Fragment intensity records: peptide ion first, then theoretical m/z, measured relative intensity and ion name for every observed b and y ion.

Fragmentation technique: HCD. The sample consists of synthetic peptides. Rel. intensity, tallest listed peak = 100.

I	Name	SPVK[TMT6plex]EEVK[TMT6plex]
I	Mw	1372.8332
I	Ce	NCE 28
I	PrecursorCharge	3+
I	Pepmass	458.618
770.461 | 2.0 b5
733.429 | 33.0 y4
643.908 | 4.0 y7++
641.418 | 4.0 b4
604.387 | 33.0 y3
595.381 | 38.0 y6++
545.847 | 100.0 y5++
499.790 | 9.0 b7++
475.344 | 77.0 y2
450.255 | 54.0 b6++
385.734 | 34.0 b5++
376.276 | 57.0 y1
321.213 | 57.0 b4++
284.160 | 16.0 b3
238.176 | 2.0 y2++
185.092 | 21.0 b2

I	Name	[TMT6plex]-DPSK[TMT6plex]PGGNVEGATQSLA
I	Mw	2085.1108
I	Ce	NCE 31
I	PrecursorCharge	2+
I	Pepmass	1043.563
1741.928 | 11.0 y16
1567.848 | 9.0 b12
1439.789 | 13.0 b10
1310.747 | 5.0 b9
1211.678 | 7.0 b8
1200.585 | 16.0 y13
999.039 | 42.0 b16++
942.497 | 86.0 b15++
898.981 | 68.0 b14++
886.540 | 35.0 b4
871.468 | 5.0 y16++
834.951 | 51.0 b13++
784.428 | 61.0 b12++
748.909 | 22.0 b11++
720.398 | 72.0 b10++
655.877 | 23.0 b9++
606.343 | 15.0 b8++
529.282 | 6.0 b3
345.197 | 100.0 b1

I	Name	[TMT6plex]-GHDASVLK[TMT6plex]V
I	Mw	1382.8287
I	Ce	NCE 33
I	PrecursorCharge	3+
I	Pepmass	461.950
845.566 | 3.5 y6
796.415 | 12.8 b6
774.529 | 20.9 y5
697.347 | 27.9 b5
687.497 | 19.8 y4
633.882 | 3.5 b8++
610.315 | 14.0 b4
588.428 | 89.6 y3
539.278 | 19.8 b3
475.344 | 95.4 y2
424.251 | 17.4 b2
398.711 | 9.3 b6++
349.177 | 79.1 b5++
305.661 | 73.2 b4++
287.192 | 2.3 b1
270.142 | 100.0 b3++
212.629 | 20.9 b2++
118.086 | 4.7 y1

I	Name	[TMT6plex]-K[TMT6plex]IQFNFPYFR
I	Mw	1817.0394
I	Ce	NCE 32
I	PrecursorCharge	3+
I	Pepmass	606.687
1236.750 | 5.0 b6
1231.626 | 11.0 y9
1118.542 | 16.0 y8
990.483 | 25.0 y7
843.415 | 21.0 y6
828.571 | 3.0 b3
822.471 | 28.0 b9++
748.937 | 65.0 b8++
729.372 | 14.0 y5
667.405 | 12.0 b7++
618.879 | 100.0 b6++
587.428 | 6.0 b1
582.303 | 28.0 y4
545.345 | 72.0 b5++
488.323 | 19.0 b4++
485.251 | 5.0 y3
414.789 | 53.0 b3++
350.760 | 21.0 b2++
322.187 | 5.0 y2
294.218 | 28.0 b1++
291.655 | 4.0 y4++
175.119 | 47.0 y1

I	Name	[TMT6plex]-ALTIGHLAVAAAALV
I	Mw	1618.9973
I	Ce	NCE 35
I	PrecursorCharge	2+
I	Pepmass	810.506
1105.693 | 1.0 b9
1006.625 | 3.0 b8
935.588 | 3.0 b7
822.503 | 7.0 b6
695.424 | 3.0 b13++
685.445 | 13.0 b5
660.406 | 5.0 y14++
659.906 | 13.0 b12++
628.423 | 3.0 b4
624.387 | 34.0 b11++
588.869 | 55.0 b10++
553.350 | 53.0 b9++
515.339 | 2.0 b3
503.816 | 100.0 b8++
468.297 | 54.0 b7++
414.291 | 1.0 b2
231.170 | 2.0 y2

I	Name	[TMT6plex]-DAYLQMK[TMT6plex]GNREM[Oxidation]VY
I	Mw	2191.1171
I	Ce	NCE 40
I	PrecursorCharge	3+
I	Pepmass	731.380
951.481 | 8.0 b6
882.977 | 5.0 b11++
820.440 | 32.0 b5
740.405 | 13.0 b9++
692.382 | 40.0 b4
683.384 | 7.0 b8++
654.873 | 27.0 b7++
579.298 | 93.0 b3
416.234 | 61.0 b2
345.197 | 100.0 b1
281.150 | 6.0 y2
182.081 | 23.0 y1

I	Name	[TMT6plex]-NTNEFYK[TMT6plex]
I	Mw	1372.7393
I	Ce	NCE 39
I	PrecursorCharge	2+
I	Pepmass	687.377
1030.541 | 23.0 y6
998.478 | 29.0 b6
929.493 | 24.0 y5
835.415 | 58.0 b5
815.450 | 34.0 y4
688.346 | 92.0 b4
686.407 | 61.0 y3
559.304 | 37.0 b3
539.339 | 69.0 y2
445.261 | 33.0 b2
376.276 | 100.0 y1
344.213 | 85.0 b1